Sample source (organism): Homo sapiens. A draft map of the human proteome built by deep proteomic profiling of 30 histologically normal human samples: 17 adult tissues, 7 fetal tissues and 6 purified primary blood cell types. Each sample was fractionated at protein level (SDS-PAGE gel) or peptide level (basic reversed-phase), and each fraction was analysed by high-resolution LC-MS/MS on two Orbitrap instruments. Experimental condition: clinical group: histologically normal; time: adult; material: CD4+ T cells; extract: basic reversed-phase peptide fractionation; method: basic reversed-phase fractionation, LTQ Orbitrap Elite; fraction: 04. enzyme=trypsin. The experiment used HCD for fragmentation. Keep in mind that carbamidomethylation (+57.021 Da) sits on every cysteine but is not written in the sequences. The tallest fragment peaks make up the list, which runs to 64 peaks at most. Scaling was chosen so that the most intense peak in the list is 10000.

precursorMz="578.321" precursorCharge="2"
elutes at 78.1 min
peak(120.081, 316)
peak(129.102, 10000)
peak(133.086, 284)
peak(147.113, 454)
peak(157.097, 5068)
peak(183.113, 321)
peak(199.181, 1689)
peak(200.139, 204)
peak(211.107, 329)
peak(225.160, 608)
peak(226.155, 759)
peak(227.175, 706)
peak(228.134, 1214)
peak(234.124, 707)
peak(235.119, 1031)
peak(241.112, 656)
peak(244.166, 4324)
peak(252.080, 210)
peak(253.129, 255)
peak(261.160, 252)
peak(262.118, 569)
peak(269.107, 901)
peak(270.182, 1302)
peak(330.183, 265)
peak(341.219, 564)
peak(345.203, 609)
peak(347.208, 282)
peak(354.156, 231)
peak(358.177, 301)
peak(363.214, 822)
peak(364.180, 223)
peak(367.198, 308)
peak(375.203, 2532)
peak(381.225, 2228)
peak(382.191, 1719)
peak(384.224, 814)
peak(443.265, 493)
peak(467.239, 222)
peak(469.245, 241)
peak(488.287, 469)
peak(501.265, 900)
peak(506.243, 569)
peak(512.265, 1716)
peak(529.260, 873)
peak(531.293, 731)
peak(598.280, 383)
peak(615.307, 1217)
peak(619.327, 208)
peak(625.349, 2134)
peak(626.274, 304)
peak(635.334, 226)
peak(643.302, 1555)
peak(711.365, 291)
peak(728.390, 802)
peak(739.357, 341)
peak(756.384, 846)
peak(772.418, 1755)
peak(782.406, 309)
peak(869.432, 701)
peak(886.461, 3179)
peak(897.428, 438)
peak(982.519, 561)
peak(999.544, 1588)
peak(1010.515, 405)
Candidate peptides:
1) [Carbamyl]-ILNFLMHPK | high
Modifications: carbamylation on the N-terminus
Chemical formula: C54H86N14O12S
Calculated mass: 1154.6270 Da
Species: Homo sapiens
Peaks accounted for: immonium F at 120.081, a1 at 129.102, y1 at 147.113, b1 at 157.097, LN-CO internal at 200.139, y2-H2O at 226.155, LN internal at 228.134, NF-CO internal at 234.124, HP internal at 235.119, MH-CO internal at 241.112, y2 at 244.166, FL internal at 261.160, NF internal at 262.118, MH internal at 269.107, b2 at 270.182, y3-H2O at 363.214, b3-NH3 at 367.198, LNF internal at 375.203, y3 at 381.225, LMH internal at 382.191, b3 at 384.224, LNFL internal at 488.287, NFLM internal at 506.243, y4 at 512.265, FLMH internal at 529.260, b4 at 531.293, y5 at 625.349, y6 at 772.418, y7-NH3 at 869.432, y7 at 886.461, y8-NH3 at 982.519, y8 at 999.544